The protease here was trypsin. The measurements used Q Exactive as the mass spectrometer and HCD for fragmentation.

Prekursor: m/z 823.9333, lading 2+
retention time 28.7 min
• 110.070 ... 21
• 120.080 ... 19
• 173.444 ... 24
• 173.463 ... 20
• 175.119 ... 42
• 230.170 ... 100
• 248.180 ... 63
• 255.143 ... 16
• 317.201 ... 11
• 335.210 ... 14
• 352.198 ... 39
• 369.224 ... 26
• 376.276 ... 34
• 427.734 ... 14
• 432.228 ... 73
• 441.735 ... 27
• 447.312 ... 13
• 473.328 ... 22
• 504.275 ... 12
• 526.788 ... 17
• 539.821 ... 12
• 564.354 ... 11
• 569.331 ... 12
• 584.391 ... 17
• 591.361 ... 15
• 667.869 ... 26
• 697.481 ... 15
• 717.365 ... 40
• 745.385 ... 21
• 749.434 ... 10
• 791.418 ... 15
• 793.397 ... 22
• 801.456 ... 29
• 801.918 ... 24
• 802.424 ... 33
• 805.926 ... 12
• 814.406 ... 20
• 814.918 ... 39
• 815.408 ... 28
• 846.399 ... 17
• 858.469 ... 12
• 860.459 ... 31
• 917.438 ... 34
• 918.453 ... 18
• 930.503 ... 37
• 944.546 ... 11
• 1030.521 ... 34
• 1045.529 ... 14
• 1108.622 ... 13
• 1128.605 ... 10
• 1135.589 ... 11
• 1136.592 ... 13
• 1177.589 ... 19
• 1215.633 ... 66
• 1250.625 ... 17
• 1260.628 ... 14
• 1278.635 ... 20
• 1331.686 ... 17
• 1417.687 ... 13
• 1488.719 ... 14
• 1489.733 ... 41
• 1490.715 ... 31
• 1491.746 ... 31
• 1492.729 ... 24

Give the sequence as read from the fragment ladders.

The neutral mass is 1645.852 Da for the 2+ precursor at m/z 823.9333.

The y series goes from the C-terminus, and its starting value is water plus a proton (19.018):
y1 175.119: +156.101 = R
y3 369.224: +194.105 = perhaps P + P
y 801.456: +432.232 = a gap that this step does not resolve
y 930.503: +129.047 = E
y 1045.529: +115.026 = D
y 1215.633: +170.104 = a mass that would fit A + V, or G + L/I
From the final y ion to the whole peptide (MH+): 431.23 = a mass that would fit A + M, or D + S, after taking off the terminal +229.16

From the N-terminus, the b series, with one proton (1.007) as its origin:
b1 317.201: +316.194 = S with the terminal +229.16
b2 432.228: +115.027 = perhaps D
b 717.365: +285.137 = a mass that would fit E + R, or V + W
b 846.399: +129.034 = E
b 917.438: +71.039 = A
b 1030.521: +113.083 = L/I
b 1177.589: +147.068 = F
b 1278.635: +101.046 = T
From: last b ion; to: whole peptide (MH+ - H2O); difference: 350.21 = a gap that this step does not resolve

Result: [+229.1629]-S[115.027 Da][170.104 Da]DEALFT[194.105 Da]R, incomplete where a mass is shown. I and L are not distinguished.

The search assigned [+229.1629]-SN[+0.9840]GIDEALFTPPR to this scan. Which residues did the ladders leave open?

The gap of 115.027 is N[+0.9840], calculated 115.027.
The gap of 170.104 is GI, calculated 170.106.
The gap of 194.105 is PP, calculated 194.106.
Whole peptide: calculated 1645.851 Da, measured 1645.852.

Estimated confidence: secure
Peak assignments: 120.080: immonium F, 175.119: y1, 230.170: cleaved tag, 255.143: y2-NH3, 317.201: b1, 352.198: y3-NH3, 369.224: y3, 432.228: b2, 717.365: b5, 801.456: y7, 814.918: prec-H2O^2, 846.399: b6, 917.438: b7, 930.503: y8, 1030.521: b8, 1045.529: y9, 1177.589: b9, 1215.633: y11, 1260.628: b10-H2O, 1278.635: b10